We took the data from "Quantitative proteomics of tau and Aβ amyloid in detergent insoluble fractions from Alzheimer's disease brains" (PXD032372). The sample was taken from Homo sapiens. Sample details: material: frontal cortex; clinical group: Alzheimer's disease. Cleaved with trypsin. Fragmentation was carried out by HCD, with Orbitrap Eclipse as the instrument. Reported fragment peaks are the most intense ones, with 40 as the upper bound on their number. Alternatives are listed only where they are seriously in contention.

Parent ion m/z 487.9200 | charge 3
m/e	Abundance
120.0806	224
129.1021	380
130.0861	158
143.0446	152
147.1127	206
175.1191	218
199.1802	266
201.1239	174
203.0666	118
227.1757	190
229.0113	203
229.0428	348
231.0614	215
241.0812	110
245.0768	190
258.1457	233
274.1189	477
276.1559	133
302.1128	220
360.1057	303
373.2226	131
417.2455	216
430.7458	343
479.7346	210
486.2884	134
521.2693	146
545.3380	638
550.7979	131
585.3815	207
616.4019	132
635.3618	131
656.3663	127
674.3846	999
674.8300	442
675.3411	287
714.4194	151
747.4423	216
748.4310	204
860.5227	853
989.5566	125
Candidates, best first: {"IDDEEPFKIVEK": "very high"}
Modifications: none
Chemical formula: C66H104N14O23
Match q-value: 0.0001
Species: Homo sapiens
Measured neutral mass: 1460.738 Da
Ion assignments: y1 (147.11), y2 (276.16), y5 (616.40), y7 (860.52), y8 (989.56), y11^2 (674.83), y1-18 (129.10), y1-17 (130.09), y2-18 (258.15), y8-18^2 (486.29), y9-18^2 (550.80), a2 (201.12), internal-DDE (360.11), internal-PFK (373.22), internal-PFKIVE (714.42), imm F (120.08)